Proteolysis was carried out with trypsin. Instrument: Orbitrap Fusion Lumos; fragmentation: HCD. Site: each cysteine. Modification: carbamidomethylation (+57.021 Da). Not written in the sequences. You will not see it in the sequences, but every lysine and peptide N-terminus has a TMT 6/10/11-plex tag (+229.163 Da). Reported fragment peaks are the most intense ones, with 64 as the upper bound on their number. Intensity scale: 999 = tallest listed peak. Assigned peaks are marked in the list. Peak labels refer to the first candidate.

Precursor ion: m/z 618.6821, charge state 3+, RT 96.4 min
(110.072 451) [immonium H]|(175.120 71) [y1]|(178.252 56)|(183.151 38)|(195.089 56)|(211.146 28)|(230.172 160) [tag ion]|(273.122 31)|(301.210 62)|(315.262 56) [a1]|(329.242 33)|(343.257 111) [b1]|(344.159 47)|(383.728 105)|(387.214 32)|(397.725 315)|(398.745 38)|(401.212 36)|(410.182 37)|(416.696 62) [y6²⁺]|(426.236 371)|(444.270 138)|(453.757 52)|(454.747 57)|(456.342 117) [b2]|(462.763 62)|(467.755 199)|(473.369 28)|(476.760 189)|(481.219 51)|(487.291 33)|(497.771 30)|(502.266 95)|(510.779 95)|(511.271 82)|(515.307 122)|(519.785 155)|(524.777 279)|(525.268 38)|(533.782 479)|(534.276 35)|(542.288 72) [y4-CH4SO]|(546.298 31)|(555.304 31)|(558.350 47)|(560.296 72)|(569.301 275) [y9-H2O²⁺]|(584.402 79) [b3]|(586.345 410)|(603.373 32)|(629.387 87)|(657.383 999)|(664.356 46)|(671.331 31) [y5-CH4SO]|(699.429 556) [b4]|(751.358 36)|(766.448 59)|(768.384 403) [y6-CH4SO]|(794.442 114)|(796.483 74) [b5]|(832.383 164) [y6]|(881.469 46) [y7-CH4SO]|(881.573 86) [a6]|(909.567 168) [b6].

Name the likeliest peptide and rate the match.
IIQDPLIPEM(ox)FHR 99%

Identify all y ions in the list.
y1 and y6.

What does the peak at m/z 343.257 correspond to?
The m/z 343.257 peak is b1, meaning the first residue (I), charge 1+.